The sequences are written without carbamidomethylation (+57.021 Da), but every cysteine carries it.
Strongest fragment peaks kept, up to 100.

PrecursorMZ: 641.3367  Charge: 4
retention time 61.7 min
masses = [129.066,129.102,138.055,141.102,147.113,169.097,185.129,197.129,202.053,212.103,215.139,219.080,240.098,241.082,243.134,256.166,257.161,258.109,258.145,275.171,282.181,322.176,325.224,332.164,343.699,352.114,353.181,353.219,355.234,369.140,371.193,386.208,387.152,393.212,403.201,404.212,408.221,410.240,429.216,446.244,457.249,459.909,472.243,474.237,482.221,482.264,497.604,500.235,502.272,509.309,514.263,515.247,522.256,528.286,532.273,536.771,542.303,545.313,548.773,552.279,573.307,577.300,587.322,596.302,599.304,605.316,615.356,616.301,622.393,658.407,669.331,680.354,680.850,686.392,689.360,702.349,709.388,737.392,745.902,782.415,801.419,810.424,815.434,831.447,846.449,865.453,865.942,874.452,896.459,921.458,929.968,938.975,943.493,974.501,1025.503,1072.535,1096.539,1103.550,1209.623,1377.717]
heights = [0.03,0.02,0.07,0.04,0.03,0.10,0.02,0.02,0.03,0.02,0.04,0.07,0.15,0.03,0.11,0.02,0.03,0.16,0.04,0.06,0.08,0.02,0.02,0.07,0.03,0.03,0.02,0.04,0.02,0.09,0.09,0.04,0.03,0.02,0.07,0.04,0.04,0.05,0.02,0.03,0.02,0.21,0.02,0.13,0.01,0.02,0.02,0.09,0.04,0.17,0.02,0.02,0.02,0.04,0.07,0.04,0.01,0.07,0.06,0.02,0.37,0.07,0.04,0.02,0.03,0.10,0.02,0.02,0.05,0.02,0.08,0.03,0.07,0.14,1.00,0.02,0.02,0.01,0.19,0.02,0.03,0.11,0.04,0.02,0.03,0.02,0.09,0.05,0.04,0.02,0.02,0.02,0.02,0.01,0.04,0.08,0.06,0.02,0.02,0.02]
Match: AM(ox)LAAVLEQELPALAENLHQEQK (confidence 0.99)
Elemental formula: C111H184N30O37S
Calculated monoisotopic mass: 2561.3159 Da
From protein: Mitogen-activated protein kinase kinase kinase 6 (MAP3K6, O95382)
Protein positions: 1002-1024
Organism: Homo sapiens
Precursor neutral mass: 2561.318 Da
Residues whose order the peaks leave open: A1-M2, P12-A13
Peak labels:
  129.102 y1-H2O
  141.102 internal PA-CO
  147.113 y1
  169.097 internal PA
  185.129 internal LA
  215.139 internal LE-CO
  219.080 b2
  240.098 internal EQ-H2O
  243.134 internal LE
  256.166 internal LAA
  257.161 y2-H2O
  258.109 internal EQ
  258.145 y2-NH3
  275.171 y2
  282.181 internal LPA
  332.164 b3
  353.181 internal LEQ-H2O
  353.219 internal PALA
  355.234 internal LAAV
  369.140 internal EQE-H2O
  371.193 internal LEQ
  387.152 internal EQE
  403.201 b4
  404.212 y3
  410.240 b5-CH4SO
  446.244 a5
  459.909 y12 3+
  474.237 b5
  482.264 internal PALAE
  497.604 y13 3+
  500.235 internal LEQE
  509.309 b6-CH4SO
  514.263 y4-H2O
  515.247 y4-NH3
  532.273 y4
  545.313 a6
  548.773 y9 2+
  573.307 b6
  596.302 internal PALAEN
  605.316 y10 2+
  622.393 b7-CH4SO
  669.331 y5
  680.354 y12-H2O 2+
  680.850 y12-NH3 2+
  686.392 b7
  689.360 y12 2+
  737.392 y13-NH3 2+
  745.902 y13 2+
  782.415 y6
  801.419 y14-H2O 2+
  810.424 y14 2+
  815.434 b8
  865.453 y15-H2O 2+
  865.942 y15-NH3 2+
  874.452 y15 2+
  896.459 y7
  929.968 y16-H2O 2+
  938.975 y16 2+
  943.493 b9
  1025.503 y8
  1072.535 b10
  1096.539 y9
  1209.623 y10
  1377.717 y12

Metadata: Material from Homo sapiens was analysed. Proteolytic enzyme: trypsin. Fragmented using HCD.